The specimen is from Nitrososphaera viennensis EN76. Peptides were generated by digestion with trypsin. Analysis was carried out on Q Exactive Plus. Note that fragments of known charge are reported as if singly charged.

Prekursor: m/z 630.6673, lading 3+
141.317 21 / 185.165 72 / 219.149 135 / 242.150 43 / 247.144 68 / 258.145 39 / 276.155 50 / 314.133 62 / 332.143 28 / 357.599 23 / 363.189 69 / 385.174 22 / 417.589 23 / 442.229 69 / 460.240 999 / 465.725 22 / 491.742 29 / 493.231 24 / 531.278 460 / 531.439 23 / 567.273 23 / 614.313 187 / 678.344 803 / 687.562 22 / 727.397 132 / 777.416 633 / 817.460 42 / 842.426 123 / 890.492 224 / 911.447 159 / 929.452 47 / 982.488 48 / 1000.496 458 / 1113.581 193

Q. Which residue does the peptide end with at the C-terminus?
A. Lysine [K].

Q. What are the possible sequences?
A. KEEGGLLDSAIVFAPSEK
Estimated confidence: 0.99

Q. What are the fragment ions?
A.
internal-VF-CO	219.149
internal-VF	247.144
b2	258.145
y2	276.155
internal-PSE	314.133
y3	363.189
internal-APSE	385.174
y4-H2O	442.229
y4	460.240
b10-H2O²⁺	491.742
y5	531.278
b6	614.313
y6	678.344
b7	727.397
y7	777.416
b8	842.426
y8	890.492
b9-H2O	911.447
b9	929.452
b10-H2O	982.488
b10	1000.496
b11	1113.581

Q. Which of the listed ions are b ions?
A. b2, b6, b7, b8, b9, b10 and b11.